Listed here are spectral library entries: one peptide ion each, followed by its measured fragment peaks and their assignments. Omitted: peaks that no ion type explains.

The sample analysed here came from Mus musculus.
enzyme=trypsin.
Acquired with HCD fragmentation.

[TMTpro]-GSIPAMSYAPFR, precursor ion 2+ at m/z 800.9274
120.081 8 imm(F)
136.076 15 imm(Y)
158.092 3 y1-NH3
175.119 21 y1
300.138 3 int(PAM)
305.161 4 y2-NH3
305.214 12 intact tag
362.235 11 b1
387.169 3 int(PAMS)
402.214 28 y3-NH3
419.240 13 y3
421.273 7 a2
449.268 30 b2
473.250 8 y4-NH3
490.277 9 y4
534.357 16 a3
544.343 6 b3-H2O
562.351 53 b3
621.269 6 int(PAMSYA)
653.341 5 y5
702.445 5 a5
730.442 13 b5
740.374 5 y6
791.923 13 precursor-H2O++
861.480 7 b6
871.410 8 y7
930.502 9 b7-H2O
942.448 7 y8
948.517 13 b7
1022.476 6 y9-NH3
1039.502 100 y9
1083.584 4 a8
1093.571 4 b8-H2O
1111.582 9 b8
1152.583 9 y10
1154.619 4 a9
1182.615 25 b9
1239.623 13 y11
Confidence: near certain

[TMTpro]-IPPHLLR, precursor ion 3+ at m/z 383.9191
158.092 2 y1-NH3
175.119 19 y1
199.180 3 int(LL-CO)
207.124 1 int(PH-CO)
223.155 3 int(HL-CO)
227.175 1 int(LL)
235.119 10 int(PH)
251.150 6 int(HL)
269.677 9 y4++
271.176 3 y2-NH3
288.203 8 y2
305.214 23 intact tag
318.203 8 y5++
348.202 2 int(PHL)
358.219 2 y6-NH3++
366.729 8 y6++
375.235 1 b4++
390.303 19 a1
401.287 22 y3
418.298 100 b1
515.351 1 b2
521.322 3 y4-NH3
538.346 29 y4
618.372 2 y5-NH3
635.398 35 y5
715.427 2 y6-NH3
732.451 21 y6
Confidence: very likely
Lower-ranked matches: [TMTpro]-LPPHIIR, long shot

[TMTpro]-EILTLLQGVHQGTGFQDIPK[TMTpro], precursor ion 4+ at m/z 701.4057
120.081 9 imm(F)
244.093 5 int(QD)
266.125 1 int(HQ)
274.690 28 y2++
305.214 2 intact tag
391.161 1 int(FQD)
422.214 1 int(QGVH)
434.257 4 b1
448.183 1 int(GFQD)
451.320 16 y1
547.340 5 b2
548.372 100 y2
660.425 8 b3
704.928 4 b10++
743.463 10 b4-H2O
761.473 13 b4
768.957 6 b11++
776.483 2 y4
797.467 4 b12++
838.986 3 b13-H2O++
847.993 4 b13++
856.546 4 b5-H2O
867.497 3 b14-H2O++
874.557 13 b5
876.502 8 b14++
950.037 9 b15++
987.641 6 b6
1014.065 4 b16++
1062.573 2 b17-H2O++
1063.069 5 b17-NH3++
1071.579 44 b17++
1115.700 3 b7
1128.121 4 b18++
1172.720 2 b8
1271.791 4 b9
1408.851 2 b10
Confidence: near certain